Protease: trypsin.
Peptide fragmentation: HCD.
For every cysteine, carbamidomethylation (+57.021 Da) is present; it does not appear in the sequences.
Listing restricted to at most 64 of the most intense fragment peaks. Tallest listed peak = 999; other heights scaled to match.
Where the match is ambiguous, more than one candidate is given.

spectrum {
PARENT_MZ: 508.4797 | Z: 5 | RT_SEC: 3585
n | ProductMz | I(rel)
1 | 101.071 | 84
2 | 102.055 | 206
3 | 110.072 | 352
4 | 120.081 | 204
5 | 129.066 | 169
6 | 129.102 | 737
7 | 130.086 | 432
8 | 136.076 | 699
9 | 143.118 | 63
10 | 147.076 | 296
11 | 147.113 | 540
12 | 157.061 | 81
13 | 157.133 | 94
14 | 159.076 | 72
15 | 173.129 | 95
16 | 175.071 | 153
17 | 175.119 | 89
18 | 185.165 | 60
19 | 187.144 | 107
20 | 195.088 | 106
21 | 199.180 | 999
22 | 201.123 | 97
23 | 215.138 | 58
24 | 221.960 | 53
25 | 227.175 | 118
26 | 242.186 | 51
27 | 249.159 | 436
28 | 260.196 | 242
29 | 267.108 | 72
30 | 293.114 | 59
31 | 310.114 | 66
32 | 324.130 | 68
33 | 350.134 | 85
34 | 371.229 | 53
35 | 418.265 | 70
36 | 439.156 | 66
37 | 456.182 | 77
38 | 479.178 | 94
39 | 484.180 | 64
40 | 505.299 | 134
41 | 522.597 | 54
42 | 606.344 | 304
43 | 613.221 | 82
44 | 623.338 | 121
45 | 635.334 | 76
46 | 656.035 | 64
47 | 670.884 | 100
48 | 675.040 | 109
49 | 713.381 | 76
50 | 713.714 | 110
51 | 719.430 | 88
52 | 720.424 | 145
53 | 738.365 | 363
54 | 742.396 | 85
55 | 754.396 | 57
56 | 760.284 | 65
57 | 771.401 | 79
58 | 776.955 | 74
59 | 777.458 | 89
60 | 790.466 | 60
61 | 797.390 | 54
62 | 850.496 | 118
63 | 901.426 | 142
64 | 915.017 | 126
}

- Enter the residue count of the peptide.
  Peptide length = 23 residues.

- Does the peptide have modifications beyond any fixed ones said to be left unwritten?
  Nope.

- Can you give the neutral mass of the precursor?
  It comes to 2537.362 Da, via (m/z − 1.00728) × 5.

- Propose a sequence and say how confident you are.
  - LISSDGHEFIVKREHALTSGTIK (0.99)

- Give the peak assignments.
  102.055: E immonium, 110.072: H immonium, 120.081: F immonium, 129.102: y1-H2O, 130.086: y1-NH3, 147.076: internal-SS-CO, 147.113: y1, 157.061: internal-SS-H2O, 159.076: internal-GT, 175.071: internal-SS, 187.144: internal-LT-CO, 195.088: internal-GH, 199.180: a2, 201.123: y4-NH3²⁺, 215.138: internal-LT, 227.175: b2, 242.186: y2-H2O, 260.196: y2, 267.108: internal-HE, 310.114: internal-DGH, 324.130: internal-GHE, 418.265: y4, 439.156: internal-DGHE, 505.299: y5, 606.344: y6, 656.035: y17³⁺, 670.884: y12²⁺, 675.040: y18³⁺, 713.381: y19³⁺, 713.714: y19³⁺ 13C, 719.430: y7, 720.424: y13²⁺, 742.396: y20³⁺, 771.401: y21³⁺, 776.955: y14²⁺, 777.458: y14²⁺ 13C, 790.466: y8, 850.496: y15²⁺, 915.017: y16²⁺

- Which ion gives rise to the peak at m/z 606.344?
  The signal at m/z 606.344 corresponds to y6, namely the last 6 residues (TSGTIK), charge 1+.

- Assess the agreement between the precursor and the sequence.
  Theory gives m/z 508.4793; the error is then +0.8 ppm.

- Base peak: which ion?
  The ion a2 gives the peak at m/z 199.180; it corresponds to the first 2 residues (LI), charge 1+, minus CO.